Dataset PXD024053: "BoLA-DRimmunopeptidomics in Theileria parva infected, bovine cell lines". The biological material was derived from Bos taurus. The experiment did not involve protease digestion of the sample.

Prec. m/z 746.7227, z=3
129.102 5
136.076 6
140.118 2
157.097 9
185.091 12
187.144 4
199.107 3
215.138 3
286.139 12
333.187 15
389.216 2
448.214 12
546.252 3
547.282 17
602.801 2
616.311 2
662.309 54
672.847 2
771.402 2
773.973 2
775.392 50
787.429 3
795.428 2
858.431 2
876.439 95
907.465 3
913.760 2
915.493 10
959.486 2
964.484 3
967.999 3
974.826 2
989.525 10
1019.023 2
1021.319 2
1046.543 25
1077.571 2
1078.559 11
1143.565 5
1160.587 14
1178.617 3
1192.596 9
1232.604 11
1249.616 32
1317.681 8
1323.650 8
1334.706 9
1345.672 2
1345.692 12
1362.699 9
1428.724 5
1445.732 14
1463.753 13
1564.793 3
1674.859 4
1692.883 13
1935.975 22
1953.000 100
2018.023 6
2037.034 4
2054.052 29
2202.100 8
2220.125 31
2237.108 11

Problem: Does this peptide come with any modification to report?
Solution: None.

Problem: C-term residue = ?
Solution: Threonine (T)

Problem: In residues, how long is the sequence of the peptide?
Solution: Peptide length = 20 residues.

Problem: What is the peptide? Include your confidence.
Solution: {"SPTPYKIQYNGLTLDVDGRT": "99%"}

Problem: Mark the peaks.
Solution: 333.187: y3, 448.214: y4, 547.282: y5, 662.309: y6, 775.392: y7, 876.439: y8, 989.525: y9, 1046.543: y10, 1160.587: y11, 1323.650: y12, 1564.793: y14, 1692.883: y15, 1953.000: y17, 2054.052: y18, 185.091: b2, 286.139: b3, 546.252: b5, 787.429: b7, 915.493: b8, 1078.559: b9, 1192.596: b10, 1249.616: b11, 1362.699: b12, 1463.753: b13, 858.431: y8-H2O, 1143.565: y11-NH3, 1935.975: y17-NH3, 967.999: y17-H2O++, 2037.034: y18-NH3, 1019.023: y18-NH3++, 616.311: b11-H2O++, 1345.672: b12-NH3, 672.847: b12-H2O++, 1445.732: b13-H2O, 157.097: a2, 1334.706: a12, 187.144: internal-LT-CO, 199.107: internal-PT, 215.138: internal-LT, 389.216: internal-PYK, 136.076: imm Y

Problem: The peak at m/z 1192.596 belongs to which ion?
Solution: At m/z 1192.596 the ion is b10, which denotes the first 10 residues (SPTPYKIQYN), charge 1+.

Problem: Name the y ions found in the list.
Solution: y3, y4, y5, y6, y7, y8, y9, y10, y11, y12, y14, y15, y17 and y18.

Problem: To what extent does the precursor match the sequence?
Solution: theoretical_mz=746.7182; error=+6.0 ppm.

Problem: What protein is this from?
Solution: protein-tyrosine-phosphatase (PTPRS, E1BIU8), residues 1104 to 1123.